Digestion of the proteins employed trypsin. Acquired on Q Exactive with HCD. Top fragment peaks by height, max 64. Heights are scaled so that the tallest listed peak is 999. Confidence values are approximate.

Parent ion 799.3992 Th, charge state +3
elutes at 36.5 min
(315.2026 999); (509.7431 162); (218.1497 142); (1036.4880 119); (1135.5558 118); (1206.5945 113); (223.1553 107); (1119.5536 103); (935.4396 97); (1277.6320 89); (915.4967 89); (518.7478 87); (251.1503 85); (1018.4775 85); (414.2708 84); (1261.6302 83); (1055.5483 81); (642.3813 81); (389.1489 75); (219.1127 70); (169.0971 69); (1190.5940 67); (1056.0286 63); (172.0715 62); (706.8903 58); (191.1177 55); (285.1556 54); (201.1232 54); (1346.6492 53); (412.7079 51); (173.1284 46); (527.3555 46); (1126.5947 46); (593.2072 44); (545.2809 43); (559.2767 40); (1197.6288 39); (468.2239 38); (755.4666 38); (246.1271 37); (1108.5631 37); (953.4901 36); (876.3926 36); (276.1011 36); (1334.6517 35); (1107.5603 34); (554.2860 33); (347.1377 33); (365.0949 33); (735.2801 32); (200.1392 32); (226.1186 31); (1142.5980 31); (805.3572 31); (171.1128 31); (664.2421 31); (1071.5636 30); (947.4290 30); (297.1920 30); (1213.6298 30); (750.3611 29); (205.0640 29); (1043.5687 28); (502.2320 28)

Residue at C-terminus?
Residue: lysine (K).

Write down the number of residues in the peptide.
It contains 22 residues.

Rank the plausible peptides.
FAIRDM(+15.99)GQTVAAGM(+15.99)C(+57.02)IDLVPAK
Posterior probability: 0.99
Close rivals: none found

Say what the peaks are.
internal-PA = 169.0971, internal-VA = 171.1128, a2+ = 191.1177, y2-H2O+ = 200.1392, y2-NH3+ = 201.1232, internal-M(+15.99)G = 205.0640, y2+ = 218.1497, b2+ = 219.1127, internal-AGM(+15.99) = 276.1011, y3-H2O+ = 297.1920, y3+ = 315.2026, internal-AAGM(+15.99) = 347.1377, internal-GM(+15.99)C(+57.02) = 365.0949, internal-C(+57.02)ID = 389.1489, y4+ = 414.2708, b8++ = 468.2239, internal-C(+57.02)IDL = 502.2320, b9-H2O++ = 509.7431, b9++ = 518.7478, y5+ = 527.3555, b10-H2O++ = 559.2767, y6+ = 642.3813, b6+ = 750.3611, y7+ = 755.4666, y8+ = 915.4967, b8+ = 935.4396, b9-H2O+ = 1018.4775, b9+ = 1036.4880, y10-CH4SO+ = 1055.5483, b10-CH4SO+ = 1071.5636, a10+ = 1107.5603, a10+ 13C = 1108.5631, y10+ = 1119.5536, y11-CH4SO+ = 1126.5947, b10+ = 1135.5558, b11-CH4SO+ = 1142.5980, y11+ = 1190.5940, y12-CH4SO+ = 1197.6288, b11+ = 1206.5945, b12-CH4SO+ = 1213.6298, y12+ = 1261.6302, b12+ = 1277.6320, b13+ = 1334.6517

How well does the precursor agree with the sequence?
We calculate m/z 799.3972, so the error is +2.5 ppm.